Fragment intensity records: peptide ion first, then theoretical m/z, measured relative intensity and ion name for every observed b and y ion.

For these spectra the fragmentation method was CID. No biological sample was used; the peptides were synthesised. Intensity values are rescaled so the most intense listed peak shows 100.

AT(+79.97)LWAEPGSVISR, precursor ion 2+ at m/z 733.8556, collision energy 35
262.151 2 y2
366.142 1 b3
375.235 4 y3
474.303 3 y4
552.222 7 b4
561.336 2 y5
607.830 4 y11²⁺
618.357 2 y6
623.259 3 b5
698.337 1 y12²⁺
715.410 100 y7
752.302 3 b6
844.452 20 y8
915.489 24 y9
993.408 1 b9
1092.476 1 b10
1101.569 9 y10
1205.560 2 b11

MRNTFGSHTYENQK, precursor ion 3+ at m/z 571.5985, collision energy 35
275.171 1 y2
288.149 3 b2
325.658 3 b5²⁺
354.168 1 b6²⁺
389.214 16 y3
402.192 1 b3
460.217 26 y7²⁺
466.214 55 b8²⁺
503.239 20 b4
503.733 6 y8²⁺
516.738 45 b9²⁺
518.257 17 y4
532.244 7 y9²⁺
598.269 10 b10²⁺
605.778 4 y10²⁺
650.308 9 b5
656.302 3 y11²⁺
662.791 65 b11²⁺
681.320 59 y5
707.329 19 b6
713.323 12 y12²⁺
719.812 58 b12²⁺
782.368 100 y6
783.841 70 b13²⁺
791.374 1 y13²⁺
794.361 49 b7
919.427 6 y7
931.420 9 b8
1032.468 3 b9
1063.480 1 y9

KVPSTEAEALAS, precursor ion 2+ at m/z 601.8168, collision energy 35
177.087 1 y2
228.171 3 b2
357.195 2 b7²⁺
412.255 1 b4
457.235 4 b9²⁺
490.251 2 y5
513.303 20 b5
549.295 100 b11²⁺
561.288 3 y6
642.346 2 b6
713.383 2 b7
791.378 1 y8
842.425 3 b8
913.463 8 b9
975.463 9 y10
1026.547 17 b10
1097.584 1 b11

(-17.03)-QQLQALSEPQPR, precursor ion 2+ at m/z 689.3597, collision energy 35
272.172 13 y2
353.182 4 b3
400.230 2 y3
481.241 10 b4
497.283 100 y4
513.272 4 y9²⁺
552.278 53 b5
569.814 5 y10²⁺
626.326 37 y5
665.362 92 b6
713.358 71 y6
752.394 22 b7
826.442 21 y7
881.436 10 b8
897.479 16 y8
1025.537 2 y9
1106.548 6 b10

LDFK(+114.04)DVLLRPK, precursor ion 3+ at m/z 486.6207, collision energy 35
229.118 9 b2
244.166 4 y2
257.179 2 y4²⁺
313.721 10 y5²⁺
363.255 20 y6²⁺
376.187 2 b3
400.267 8 y3
416.714 3 b6²⁺
420.769 3 y7²⁺
473.256 2 b7²⁺
513.351 38 y4
541.838 11 y8²⁺
607.848 4 b9²⁺
615.372 100 y9²⁺
618.325 2 b4
626.435 19 y5
656.375 1 b10²⁺
672.885 94 y10²⁺
725.503 2 y6
733.352 8 b5
832.420 9 b6
840.530 2 y7
945.504 2 b7

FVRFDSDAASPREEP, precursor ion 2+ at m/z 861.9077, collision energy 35
374.156 19 y3
403.245 8 b3
486.225 1 y9²⁺
505.241 2 b9²⁺
530.257 1 y4
550.314 3 b4
587.255 1 y11²⁺
597.283 2 b11²⁺
627.310 13 y5
665.341 69 b5
675.333 9 b12²⁺
714.342 10 y6
738.839 5 y13²⁺
739.855 15 b13²⁺
752.373 5 b6
785.379 4 y7
788.374 5 y14²⁺
804.376 100 b14²⁺
856.416 14 y8
867.400 24 b7
938.437 3 b8
971.443 3 y9
1009.474 6 b9
1058.475 41 y10
1096.506 13 b10
1173.502 3 y11
1320.570 7 y12

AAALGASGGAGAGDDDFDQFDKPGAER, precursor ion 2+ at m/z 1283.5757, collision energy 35
432.220 6 y4
455.261 2 b6
529.273 54 y5
542.293 2 b7
599.315 2 b8
656.336 3 b9
657.368 99 y6
727.373 8 b10
770.339 2 y13²⁺
772.395 13 y7
784.395 5 b11
827.853 1 y14²⁺
855.432 7 b12
856.363 3 y15²⁺
891.882 2 y16²⁺
912.453 3 b13
919.463 12 y8
920.393 7 y17²⁺
955.911 2 y18²⁺
984.422 5 y19²⁺
1012.933 7 y20²⁺
1027.480 13 b14
1047.522 100 y9
1056.449 17 y21²⁺
1067.969 2 b23²⁺
1091.967 10 y22²⁺
1096.480 3 b24²⁺
1120.478 24 y23²⁺
1142.507 13 b15
1162.549 15 y10
1177.020 18 y24²⁺
1212.539 22 y25²⁺
1248.057 4 y26²⁺
1257.534 17 b16
1309.617 60 y11
1404.603 4 b17
1424.644 51 y12
1519.630 34 b18
1539.671 51 y13
1647.688 4 b19
1654.698 6 y14
1711.719 27 y15
1782.757 8 y16
1794.757 4 b20
1839.778 23 y17
1909.783 22 b21
1910.815 17 y18
1967.837 6 y19